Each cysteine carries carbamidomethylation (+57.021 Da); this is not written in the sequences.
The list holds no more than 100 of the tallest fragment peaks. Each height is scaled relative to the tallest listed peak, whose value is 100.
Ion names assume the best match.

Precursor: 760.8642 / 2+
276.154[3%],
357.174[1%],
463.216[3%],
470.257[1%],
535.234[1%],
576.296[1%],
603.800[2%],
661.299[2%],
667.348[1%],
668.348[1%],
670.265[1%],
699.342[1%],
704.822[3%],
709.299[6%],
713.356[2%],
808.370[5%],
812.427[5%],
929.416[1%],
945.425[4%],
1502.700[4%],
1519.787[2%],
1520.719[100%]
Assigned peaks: y2 at 276.154 | b4 at 463.216 | y5 at 535.234 | b5 at 576.296 | y7 at 709.299 | b6 at 713.356 | y8 at 808.370 | b7 at 812.427 | y9 at 945.425 | precursor at 1520.719
Possible peptides:
1. LSDFLHVSSGSDEK - 0.90
Modified residues: none; Precursor error: -1.1 ppm; Intensity explained: 85%; Bond coverage: 6 of 13; Stretches of unproven order: L1-F4, G10-D12, E13-K14

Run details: Taxonomy: Saccharomyces cerevisiae. Experimental condition: strain: BY4741; material: isolated vacuoles; genotype: wild type; time: stationary phase. Cleavage enzyme: trypsin.